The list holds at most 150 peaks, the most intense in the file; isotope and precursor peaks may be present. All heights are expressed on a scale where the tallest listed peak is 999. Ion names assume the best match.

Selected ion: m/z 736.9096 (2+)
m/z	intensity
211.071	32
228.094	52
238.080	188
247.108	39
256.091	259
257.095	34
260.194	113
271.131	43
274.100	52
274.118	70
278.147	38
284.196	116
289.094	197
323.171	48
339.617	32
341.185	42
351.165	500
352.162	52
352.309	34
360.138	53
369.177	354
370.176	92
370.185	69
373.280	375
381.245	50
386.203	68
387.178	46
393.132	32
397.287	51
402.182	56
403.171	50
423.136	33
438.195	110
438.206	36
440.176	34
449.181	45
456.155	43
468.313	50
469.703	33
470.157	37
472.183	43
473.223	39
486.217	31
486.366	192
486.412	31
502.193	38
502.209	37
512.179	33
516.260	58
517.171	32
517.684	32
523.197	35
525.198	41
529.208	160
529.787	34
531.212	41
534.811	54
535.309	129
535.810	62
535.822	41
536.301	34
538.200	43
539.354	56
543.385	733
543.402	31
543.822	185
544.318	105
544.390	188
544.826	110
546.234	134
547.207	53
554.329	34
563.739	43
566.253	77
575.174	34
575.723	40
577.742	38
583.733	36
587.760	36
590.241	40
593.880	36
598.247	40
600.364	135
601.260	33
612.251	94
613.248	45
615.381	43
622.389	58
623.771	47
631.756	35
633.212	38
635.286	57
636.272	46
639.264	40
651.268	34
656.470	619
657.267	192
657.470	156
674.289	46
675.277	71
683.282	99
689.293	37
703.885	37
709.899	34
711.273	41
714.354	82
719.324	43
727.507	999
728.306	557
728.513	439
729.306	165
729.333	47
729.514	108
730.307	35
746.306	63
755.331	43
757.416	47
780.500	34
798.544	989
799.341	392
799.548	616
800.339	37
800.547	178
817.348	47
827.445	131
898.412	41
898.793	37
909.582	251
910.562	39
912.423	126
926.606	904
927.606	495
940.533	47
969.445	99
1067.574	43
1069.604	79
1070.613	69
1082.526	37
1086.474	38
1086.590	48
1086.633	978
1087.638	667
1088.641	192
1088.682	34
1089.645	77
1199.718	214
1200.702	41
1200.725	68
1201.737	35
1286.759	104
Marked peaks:
727.51  y7
798.54  y8
1086.63  y10
926.61  y9
543.39  y5
1087.64  y10 isotope
656.47  y6
799.55  y8 isotope
728.31  b6-H2O
927.61  y9 isotope
728.51  y7 isotope
799.34  b7-H2O
373.28  y3
369.18  b3-H2O
256.09  b2-H2O
909.58  y9-NH3
1199.72  y11
289.09  internal C[+57.0215]Q
486.37  y4
1088.64  y10 2nd isotope
657.27  b5-H2O
543.82  y10 2+
800.55  y8 2nd isotope
729.31  b6-H2O isotope
529.21  b4-H2O
657.47  y6 isotope
600.36  y11 2+
535.31  y10-NH3 2+
912.42  b8-H2O
284.20  internal LGL
260.19  y2
729.51  y7 2nd isotope
544.32  y10 2+ isotope
1286.76  y12
969.45  b9-H2O
370.18  b3-H2O isotope
1069.60  y10-NH3
1089.65  y10 3rd isotope
675.28  b5
1070.61  y10-NH3 isotope
1200.73  y11 isotope
746.31  b6
535.81  y10-NH3 2+ isotope
402.18  internal LC[+57.0215]Q
274.10  b2
817.35  b7
1082.53  b10-H2O
800.34  b7-H2O isotope
730.31  b6-H2O 2nd isotope
1201.74  y11 2nd isotope
257.10  b2-H2O isotope
Possible peptides:
* [+57.0215]-ESLC[+57.0215]QAALGLILK, moderate, 80%
* E[+57.0215]SLC[+57.0215]QAALGLILK, very weak, 10%
The fragments leave the site open.
From protein: Methylcrotonoyl-CoA carboxylase subunit alpha, mitochondrial (MCCC1, Q96RQ3)
Location: 506-518

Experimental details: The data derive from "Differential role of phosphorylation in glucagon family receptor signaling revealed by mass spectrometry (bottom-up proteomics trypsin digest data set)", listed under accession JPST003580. The specimen is from Homo sapiens. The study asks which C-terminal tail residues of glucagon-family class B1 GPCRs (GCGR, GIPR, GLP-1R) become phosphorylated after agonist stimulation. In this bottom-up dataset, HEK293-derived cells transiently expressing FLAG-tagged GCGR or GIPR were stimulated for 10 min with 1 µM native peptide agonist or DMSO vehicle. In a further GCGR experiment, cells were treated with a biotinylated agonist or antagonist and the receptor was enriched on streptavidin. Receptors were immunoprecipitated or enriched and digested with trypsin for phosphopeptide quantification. Experimental condition: strain: FreeStyle 293-F; material: cells; treatment: biotinylated GCGR agonist; dose: 1 µM; time: 10 min. Proteins were subjected to digestion with trypsin.